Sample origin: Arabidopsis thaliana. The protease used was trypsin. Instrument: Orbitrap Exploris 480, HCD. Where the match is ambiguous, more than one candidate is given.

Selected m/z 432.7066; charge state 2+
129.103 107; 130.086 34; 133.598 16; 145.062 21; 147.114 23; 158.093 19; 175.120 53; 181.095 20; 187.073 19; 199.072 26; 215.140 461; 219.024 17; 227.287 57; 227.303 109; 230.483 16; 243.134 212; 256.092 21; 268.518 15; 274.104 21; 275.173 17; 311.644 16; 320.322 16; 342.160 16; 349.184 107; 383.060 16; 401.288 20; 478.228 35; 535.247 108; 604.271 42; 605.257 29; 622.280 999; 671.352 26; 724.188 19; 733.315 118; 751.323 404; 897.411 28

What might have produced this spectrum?
IESGESSR, 0.99

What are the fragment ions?
145.062 is internal SG, 158.093 is y1-NH3, 175.120 is y1, 187.073 is internal GE, 215.140 is a2, 243.134 is b2, 256.092 is internal ESG-H2O, 274.104 is internal ESG, 311.644 is y6++, 349.184 is y3, 478.228 is y4, 535.247 is y5, 604.271 is y6-H2O, 605.257 is y6-NH3, 622.280 is y6, 733.315 is y7-H2O, 751.323 is y7

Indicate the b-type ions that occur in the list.
b2.

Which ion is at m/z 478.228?
m/z 478.228 corresponds to y4, i.e. the last 4 residues (ESSR), charge 1+.

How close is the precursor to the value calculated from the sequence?
The mass error is +0.2 ppm, as the calculated m/z is 432.7065.

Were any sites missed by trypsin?
Zero missed sites.